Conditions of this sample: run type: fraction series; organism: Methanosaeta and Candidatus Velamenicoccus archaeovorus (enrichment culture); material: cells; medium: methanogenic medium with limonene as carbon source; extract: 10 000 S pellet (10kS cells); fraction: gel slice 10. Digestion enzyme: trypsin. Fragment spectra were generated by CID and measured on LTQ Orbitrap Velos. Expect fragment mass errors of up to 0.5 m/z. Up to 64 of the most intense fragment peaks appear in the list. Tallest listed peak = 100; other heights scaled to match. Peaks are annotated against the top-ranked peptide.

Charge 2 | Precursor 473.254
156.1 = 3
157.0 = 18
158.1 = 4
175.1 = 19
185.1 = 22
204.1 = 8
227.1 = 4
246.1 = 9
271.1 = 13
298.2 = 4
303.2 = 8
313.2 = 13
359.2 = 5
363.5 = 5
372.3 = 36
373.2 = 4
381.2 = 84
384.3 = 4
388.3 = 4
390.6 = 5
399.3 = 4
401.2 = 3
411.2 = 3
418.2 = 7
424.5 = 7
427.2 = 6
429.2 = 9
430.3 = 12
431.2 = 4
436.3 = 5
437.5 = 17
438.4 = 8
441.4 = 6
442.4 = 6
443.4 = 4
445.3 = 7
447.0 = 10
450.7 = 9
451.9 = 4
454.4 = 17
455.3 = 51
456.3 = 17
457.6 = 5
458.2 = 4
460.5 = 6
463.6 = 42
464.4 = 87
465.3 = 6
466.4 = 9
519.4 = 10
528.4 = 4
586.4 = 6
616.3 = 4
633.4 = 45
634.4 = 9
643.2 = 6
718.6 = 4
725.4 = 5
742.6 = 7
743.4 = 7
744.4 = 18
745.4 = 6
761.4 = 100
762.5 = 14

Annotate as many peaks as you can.
mz,ion
204.1,y2
303.2,y3
418.2,y4
519.4,y5
633.4,y6
761.4,y7
381.2,y7++
185.1,b2
313.2,b3
427.2,b4
528.4,b5
643.2,b6
401.2,y4-NH3
616.3,y6-NH3
744.4,y7-NH3
725.4,b7-NH3
399.3,a4
464.4,parent-H2O++
634.4,y6 iso1
745.4,y7-NH3 iso1
762.5,y7 iso1

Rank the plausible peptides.
AIQNTDVGK
Confidence: very strong, 99%
Runners-up: nothing close

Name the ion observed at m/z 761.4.
It is y7 at m/z 761.4: the last 7 residues (QNTDVGK), charge 1+.

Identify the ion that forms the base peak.
mz=761.4; ion=y7; description=the last 7 residues (QNTDVGK), charge 1+

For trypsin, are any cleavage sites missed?
Missed cleavages: none.

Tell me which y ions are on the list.
y2, y3, y4, y5, y6 and y7.